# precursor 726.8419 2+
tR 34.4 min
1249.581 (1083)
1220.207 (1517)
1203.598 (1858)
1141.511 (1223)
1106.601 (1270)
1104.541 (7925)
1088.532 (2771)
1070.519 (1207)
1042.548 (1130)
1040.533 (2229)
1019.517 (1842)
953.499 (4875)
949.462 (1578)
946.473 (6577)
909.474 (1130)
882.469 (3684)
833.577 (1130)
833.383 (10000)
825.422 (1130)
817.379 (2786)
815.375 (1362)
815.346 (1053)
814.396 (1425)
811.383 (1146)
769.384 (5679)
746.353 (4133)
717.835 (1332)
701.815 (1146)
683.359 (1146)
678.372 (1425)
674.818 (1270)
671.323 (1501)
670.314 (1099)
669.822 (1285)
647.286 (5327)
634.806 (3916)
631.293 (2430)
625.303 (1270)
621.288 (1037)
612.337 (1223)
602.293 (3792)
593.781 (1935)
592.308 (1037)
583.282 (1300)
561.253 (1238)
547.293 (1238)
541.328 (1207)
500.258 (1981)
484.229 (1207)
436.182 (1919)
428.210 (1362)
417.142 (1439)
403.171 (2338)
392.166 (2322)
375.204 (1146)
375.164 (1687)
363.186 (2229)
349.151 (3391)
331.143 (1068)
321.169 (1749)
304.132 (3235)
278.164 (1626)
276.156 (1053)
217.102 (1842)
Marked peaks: 276.16 [y2], 363.19 [y3], 647.29 [y5], 746.35 [y6], 833.38 [y7], 946.47 [y8], 1104.54 [y10], 669.82 [y12^2], 349.15 [b3], 436.18 [b4], 583.28 [y5-CH4SO], 769.38 [y7-CH4SO], 815.38 [y7-H2O], 882.47 [y8-CH4SO], 500.26 [y9-H2O^2], 1040.53 [y10-CH4SO], 1203.60 [y11-CH4SO], 1249.58 [y11-H2O], 625.30 [y11-H2O^2], 331.14 [b3-H2O], 602.29 [b6-H2O], 717.84 [prec-H2O^2]
Proposed sequence: NAYSALSVM[+15.9949]HSEK
Estimated confidence: confident, 99%
Modifications: oxidation on M9 | Calculated monoisotopic mass: 1451.6715 Da | Mass error: -1.5 ppm | Bonds covered: 9 of 12 | Stretches of unproven order: A2-Y3, M9-H10, E12-K13

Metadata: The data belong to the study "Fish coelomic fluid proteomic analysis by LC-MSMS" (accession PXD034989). Digestion: trypsin. Recorded on timsTOF Pro.